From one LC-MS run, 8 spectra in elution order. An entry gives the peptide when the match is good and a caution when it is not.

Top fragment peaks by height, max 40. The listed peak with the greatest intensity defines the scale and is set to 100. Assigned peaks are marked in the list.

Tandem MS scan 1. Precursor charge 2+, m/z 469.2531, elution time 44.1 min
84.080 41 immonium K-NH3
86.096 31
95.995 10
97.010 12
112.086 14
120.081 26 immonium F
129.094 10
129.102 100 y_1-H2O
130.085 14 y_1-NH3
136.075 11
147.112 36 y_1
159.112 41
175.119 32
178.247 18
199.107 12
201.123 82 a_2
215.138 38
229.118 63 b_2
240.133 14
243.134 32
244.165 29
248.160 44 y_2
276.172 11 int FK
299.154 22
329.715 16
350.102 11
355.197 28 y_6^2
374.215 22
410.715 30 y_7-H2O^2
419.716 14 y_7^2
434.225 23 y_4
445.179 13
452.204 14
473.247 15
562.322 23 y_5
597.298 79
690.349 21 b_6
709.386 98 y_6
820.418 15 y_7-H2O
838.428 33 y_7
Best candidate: VEFKGETK
Assignment confidence: 0.99
Mods: none; Bond coverage: 6 of 7; Cleavage: one end was not made by the enzyme

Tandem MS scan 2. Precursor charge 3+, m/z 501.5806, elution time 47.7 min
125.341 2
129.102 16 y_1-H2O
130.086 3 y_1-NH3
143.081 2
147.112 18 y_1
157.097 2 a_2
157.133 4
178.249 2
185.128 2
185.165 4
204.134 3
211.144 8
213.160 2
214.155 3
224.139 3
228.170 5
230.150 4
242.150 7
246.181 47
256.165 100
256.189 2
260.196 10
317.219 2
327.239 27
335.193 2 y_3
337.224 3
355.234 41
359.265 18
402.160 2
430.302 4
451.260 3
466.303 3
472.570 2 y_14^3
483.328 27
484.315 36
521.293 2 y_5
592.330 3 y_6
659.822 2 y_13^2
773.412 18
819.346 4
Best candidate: SPISHGSAC[+71.0371]ASVTSK
Assignment confidence: 0.85
Close rivals: other (0.15)

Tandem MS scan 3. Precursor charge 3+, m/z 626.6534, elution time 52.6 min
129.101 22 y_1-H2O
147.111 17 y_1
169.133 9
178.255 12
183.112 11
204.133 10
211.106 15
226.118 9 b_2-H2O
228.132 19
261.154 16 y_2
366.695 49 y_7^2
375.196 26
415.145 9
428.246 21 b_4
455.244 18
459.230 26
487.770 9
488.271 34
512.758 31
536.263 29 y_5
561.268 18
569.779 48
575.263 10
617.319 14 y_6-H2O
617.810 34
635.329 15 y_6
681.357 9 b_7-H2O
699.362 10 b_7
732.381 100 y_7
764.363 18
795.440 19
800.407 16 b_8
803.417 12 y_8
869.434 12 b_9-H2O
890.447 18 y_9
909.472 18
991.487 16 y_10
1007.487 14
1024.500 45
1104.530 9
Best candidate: KN[Deamidated]ALPSSTSTSAPVSSTNK
Assignment confidence: 0.90
Mods: deamidation on N2; Bond coverage: 11 of 18

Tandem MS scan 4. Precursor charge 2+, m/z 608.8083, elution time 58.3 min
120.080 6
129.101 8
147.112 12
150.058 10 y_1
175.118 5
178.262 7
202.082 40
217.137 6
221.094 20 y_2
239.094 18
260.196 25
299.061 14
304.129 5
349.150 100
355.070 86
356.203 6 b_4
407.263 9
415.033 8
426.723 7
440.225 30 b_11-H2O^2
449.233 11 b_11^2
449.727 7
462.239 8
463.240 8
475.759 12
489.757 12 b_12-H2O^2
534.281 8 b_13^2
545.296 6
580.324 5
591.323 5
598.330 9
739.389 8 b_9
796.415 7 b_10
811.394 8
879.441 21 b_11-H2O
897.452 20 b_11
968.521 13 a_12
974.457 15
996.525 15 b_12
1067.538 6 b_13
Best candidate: GAARPTGGAGTVAM
Assignment confidence: 0.90
Mods: none; Bond coverage: 6 of 13; Cleavage: one end was not made by the enzyme

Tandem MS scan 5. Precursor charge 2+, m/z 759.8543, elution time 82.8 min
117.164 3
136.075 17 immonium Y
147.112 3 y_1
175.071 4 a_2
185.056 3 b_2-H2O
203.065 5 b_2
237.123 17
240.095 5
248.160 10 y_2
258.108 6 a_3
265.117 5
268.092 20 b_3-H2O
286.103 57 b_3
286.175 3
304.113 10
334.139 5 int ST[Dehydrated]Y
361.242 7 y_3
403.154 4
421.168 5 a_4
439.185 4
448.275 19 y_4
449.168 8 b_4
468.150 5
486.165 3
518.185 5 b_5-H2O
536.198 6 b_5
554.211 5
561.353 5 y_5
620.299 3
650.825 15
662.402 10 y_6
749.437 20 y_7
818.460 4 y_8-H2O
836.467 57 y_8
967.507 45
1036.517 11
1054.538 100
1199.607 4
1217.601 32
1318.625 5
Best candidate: DST[Dehydrated]YSM[Oxidation]SSTLSLTK
Assignment confidence: 0.65
Close rivals: DSTYS[Dehydrated]M[Oxidation]SSTLSLTK (0.20); other (0.15)
The doubt is over which residue is modified.

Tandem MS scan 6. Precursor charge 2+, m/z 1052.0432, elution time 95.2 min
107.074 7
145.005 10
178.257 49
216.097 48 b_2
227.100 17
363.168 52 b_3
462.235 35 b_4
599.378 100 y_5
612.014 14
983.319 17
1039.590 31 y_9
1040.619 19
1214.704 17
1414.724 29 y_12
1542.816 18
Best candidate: SQFVVQSNC[+71.0371]PETIPEILK
Assignment confidence: 0.90

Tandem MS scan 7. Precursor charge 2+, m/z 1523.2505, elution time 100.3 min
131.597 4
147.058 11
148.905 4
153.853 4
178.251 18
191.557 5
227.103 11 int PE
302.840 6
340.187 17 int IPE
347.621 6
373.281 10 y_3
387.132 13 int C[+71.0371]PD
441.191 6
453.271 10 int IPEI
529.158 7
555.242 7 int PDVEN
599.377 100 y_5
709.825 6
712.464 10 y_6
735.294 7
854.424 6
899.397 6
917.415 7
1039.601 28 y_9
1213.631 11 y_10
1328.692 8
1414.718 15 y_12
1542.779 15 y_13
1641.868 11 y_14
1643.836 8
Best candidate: TIC[+71.0371]PDVENSQFVVQSNC[+71.0371]PETIPEILK
Assignment confidence: 0.90

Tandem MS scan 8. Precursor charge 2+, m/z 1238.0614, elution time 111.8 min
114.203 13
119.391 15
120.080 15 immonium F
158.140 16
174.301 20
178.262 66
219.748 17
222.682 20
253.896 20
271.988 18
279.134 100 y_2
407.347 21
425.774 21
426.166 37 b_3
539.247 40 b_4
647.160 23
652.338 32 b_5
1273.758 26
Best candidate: YDFLIVEDEPYYFLQM[Oxidation]NPY
Assignment confidence: 0.60
Close rivals: other (0.40)

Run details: Yeast (Saccharomyces cerevisiae) strains expressing HA-tagged Tom40 or a Tom40-18 variant were compared with a pdr5-deletion strain carrying the empty p426-ADH vector, four replicates each. The design likely probes proteins associated with the mitochondrial outer membrane translocase Tom40. Digestion protease: trypsin. The experiment used HCD for fragmentation.